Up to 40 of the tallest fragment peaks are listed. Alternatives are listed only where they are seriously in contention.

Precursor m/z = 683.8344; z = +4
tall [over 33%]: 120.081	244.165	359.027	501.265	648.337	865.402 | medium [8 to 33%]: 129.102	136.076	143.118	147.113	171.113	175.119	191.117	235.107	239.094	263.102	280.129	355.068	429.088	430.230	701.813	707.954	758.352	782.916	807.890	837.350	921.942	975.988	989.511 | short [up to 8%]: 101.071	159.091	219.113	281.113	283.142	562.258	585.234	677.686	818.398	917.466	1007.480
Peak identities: y1 147.113, y2 244.165, y4 430.230, y5 501.265, y6 648.337, b4 562.258, b7 837.350, b11++ 701.813, b12++ 758.352, b13++ 807.890, b14++ 865.402, b15++ 921.942, b17++ 1007.480, y1-H2O 129.102, internal AF-CO 191.117, internal AF 219.113, immonium F 120.081, immonium W 159.091
Candidate: RFEEM(+15.99)GAEWLHIVDLNGAFAGEPK 99%
PTMs: oxidation on M5; Formula: C123H182N32O37S; Precursor error: +0.8 ppm; Intensity explained: 58%; Backbone bonds with an ion: 13 of 23; Protein: 1-(5-phosphoribosyl)-5-[(5-phosphoribosylamino)methylideneamino] imidazole-4-carboxamide isomerase (hisA, B9L7G2); Protein positions: 38-61; Observed mass: 2731.308 Da; Order not fixed by the main ion series: R1-E4, M5-A7, E8-H11, N16-G17, G21-E22

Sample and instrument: The material is from Nautilia sp. PV-1. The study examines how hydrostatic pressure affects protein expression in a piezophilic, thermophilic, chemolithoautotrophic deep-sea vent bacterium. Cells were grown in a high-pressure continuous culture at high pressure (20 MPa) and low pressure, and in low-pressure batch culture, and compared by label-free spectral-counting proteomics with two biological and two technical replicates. Recorded for this sample: strain: PV-1; material: cells; genome: NZ_CP026530. Enzyme used for proteolysis: trypsin. Instrument: Q Exactive HF.